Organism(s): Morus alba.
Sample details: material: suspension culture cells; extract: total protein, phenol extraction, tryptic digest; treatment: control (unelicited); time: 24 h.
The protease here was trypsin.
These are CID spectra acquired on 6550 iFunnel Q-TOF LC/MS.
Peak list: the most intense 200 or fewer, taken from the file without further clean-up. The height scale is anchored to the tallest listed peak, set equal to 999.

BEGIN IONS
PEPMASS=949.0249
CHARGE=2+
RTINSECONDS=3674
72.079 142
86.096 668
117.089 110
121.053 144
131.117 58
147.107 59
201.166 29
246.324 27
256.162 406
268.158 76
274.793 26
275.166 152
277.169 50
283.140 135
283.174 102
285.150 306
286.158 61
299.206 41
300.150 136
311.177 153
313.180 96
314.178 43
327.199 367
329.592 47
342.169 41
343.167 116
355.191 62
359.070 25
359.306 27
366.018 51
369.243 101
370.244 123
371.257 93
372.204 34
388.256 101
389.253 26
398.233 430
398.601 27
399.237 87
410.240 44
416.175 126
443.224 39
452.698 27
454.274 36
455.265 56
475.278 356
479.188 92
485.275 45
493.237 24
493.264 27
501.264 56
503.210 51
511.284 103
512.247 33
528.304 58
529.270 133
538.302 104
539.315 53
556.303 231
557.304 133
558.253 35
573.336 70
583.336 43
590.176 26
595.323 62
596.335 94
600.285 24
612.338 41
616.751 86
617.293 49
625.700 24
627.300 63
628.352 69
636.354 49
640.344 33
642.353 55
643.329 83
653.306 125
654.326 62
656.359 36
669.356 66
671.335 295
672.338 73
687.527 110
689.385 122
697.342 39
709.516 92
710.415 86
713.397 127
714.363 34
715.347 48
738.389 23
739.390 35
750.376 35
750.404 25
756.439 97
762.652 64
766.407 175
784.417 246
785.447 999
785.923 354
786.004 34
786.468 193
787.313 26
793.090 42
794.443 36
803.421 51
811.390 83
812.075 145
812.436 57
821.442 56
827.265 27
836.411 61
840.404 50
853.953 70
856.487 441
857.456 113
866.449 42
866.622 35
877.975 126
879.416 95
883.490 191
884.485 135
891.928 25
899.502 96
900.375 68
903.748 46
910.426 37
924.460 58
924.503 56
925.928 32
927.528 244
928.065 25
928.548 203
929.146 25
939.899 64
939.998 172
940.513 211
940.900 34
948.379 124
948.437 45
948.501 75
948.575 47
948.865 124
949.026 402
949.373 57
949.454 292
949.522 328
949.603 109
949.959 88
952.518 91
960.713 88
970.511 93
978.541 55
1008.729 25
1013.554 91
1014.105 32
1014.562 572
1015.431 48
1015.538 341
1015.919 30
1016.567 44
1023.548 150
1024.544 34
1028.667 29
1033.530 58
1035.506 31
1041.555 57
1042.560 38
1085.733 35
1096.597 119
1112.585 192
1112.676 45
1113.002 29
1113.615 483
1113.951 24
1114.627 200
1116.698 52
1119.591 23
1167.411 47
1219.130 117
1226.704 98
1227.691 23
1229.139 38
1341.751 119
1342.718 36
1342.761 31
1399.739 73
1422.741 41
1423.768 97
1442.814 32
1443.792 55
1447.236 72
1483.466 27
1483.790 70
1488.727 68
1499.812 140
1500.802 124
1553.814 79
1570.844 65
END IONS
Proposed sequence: AAIAAGTDIVSAAPNVSLQK
Match confidence: almost certain
Modified residues: none | Molecular formula: C82H141N23O28 | Mass error: +1.9 ppm | Share of listed intensity explained: 53% | Bond coverage: 15 of 19 | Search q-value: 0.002 | Cleavage: one end was not made by the enzyme
Peaks accounted for:
275.17: y_2
388.26: y_3
475.28: y_4
785.45: y_7
856.49: y_8
927.53: y_9
1014.56: y_10
1113.62: y_11
1226.70: y_12
1341.75: y_13
1499.81: y_15
750.40: y_15^2
1570.84: y_16
785.92: y_16^2
821.44: y_17^2
877.98: y_18^2
256.16: b_3
327.20: b_4
398.23: b_5
455.27: b_6
556.30: b_7
671.34: b_8
784.42: b_9
883.49: b_10
970.51: b_11
1041.56: b_12
1112.59: b_13
1422.74: b_16
370.24: y_3-H2O
1096.60: y_11-NH3
713.40: y_14-NH3^2
1553.81: y_16-NH3
812.44: y_17-H2O^2
538.30: b_7-H2O
766.41: b_9-H2O
952.52: b_11-H2O
1023.55: b_12-H2O
299.21: a_4
1013.55: a_12
940.00: precursor-H2O^2
940.51: precursor-NH3^2
949.03: precursor^2
283.14: internal APN
511.28: internal PNVSL
72.08: immonium V
86.10: immonium L/I
399.24: b_5 13C
557.30: b_7 13C
672.34: b_8 13C
949.52: precursor^2 13C
1024.54: b_12-H2O 13C
1042.56: b_12 13C
1114.63: y_11 13C
1342.76: y_13 13C